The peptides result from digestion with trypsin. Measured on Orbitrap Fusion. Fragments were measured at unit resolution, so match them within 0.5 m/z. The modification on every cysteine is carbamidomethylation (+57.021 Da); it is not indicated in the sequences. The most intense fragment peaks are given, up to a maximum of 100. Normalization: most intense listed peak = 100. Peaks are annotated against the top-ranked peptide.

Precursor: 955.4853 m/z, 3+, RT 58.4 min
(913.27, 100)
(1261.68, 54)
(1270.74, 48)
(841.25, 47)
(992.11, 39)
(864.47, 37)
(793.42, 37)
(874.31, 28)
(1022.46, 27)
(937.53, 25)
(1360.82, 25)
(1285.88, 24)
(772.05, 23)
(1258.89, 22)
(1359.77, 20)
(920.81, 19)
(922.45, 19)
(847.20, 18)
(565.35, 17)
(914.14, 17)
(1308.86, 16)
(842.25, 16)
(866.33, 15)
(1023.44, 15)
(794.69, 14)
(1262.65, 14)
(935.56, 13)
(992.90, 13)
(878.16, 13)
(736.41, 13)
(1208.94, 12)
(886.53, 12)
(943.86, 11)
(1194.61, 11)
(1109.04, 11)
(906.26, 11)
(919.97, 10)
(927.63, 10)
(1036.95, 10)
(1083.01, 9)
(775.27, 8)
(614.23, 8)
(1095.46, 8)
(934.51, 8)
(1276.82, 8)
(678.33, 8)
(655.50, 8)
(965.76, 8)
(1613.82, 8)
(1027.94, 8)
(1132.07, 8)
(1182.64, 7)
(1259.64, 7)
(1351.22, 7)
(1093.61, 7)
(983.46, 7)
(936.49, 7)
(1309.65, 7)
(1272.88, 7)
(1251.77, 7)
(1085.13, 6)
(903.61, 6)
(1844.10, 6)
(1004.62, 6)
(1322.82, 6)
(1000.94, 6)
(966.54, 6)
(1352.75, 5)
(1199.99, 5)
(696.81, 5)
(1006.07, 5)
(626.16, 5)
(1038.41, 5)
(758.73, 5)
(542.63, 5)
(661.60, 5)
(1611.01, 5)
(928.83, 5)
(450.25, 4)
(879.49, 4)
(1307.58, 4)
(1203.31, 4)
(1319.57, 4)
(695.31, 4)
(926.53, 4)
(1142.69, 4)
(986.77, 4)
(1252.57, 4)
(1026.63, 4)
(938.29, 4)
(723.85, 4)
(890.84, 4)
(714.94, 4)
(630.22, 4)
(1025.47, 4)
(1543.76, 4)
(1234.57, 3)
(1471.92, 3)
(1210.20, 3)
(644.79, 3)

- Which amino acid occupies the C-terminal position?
  K (lysine).

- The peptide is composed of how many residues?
  Residue count: 28.

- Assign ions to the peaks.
  y4 at 450.25, y5 at 565.35, y6 at 678.33, y7 at 793.42, y8 at 864.47, y9 at 935.56, y10 at 1022.46, y11 at 1093.61, y12 at 1194.61, y13 at 1251.77, y14 at 1322.82, b12 at 1308.86, b13 at 1471.92, b13^2 at 736.41, b14^2 at 772.05, b15 at 1613.82, b17^2 at 886.53, b18^2 at 922.45, b21^2 at 1036.95, b25^2 at 1258.89, b27^2 at 1359.77, y10-18 at 1004.62, y13-17 at 1234.57, b18-18^2 at 913.27, b20-18^2 at 992.11, b22-18^2 at 1085.13, y9 13C at 936.49, y10 13C at 1023.44

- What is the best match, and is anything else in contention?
  ILVPMINEGIEVYAAGTASAADIDTAMK [99%]

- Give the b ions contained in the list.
  b12, b13, b14, b15, b17, b18, b21, b25 and b27.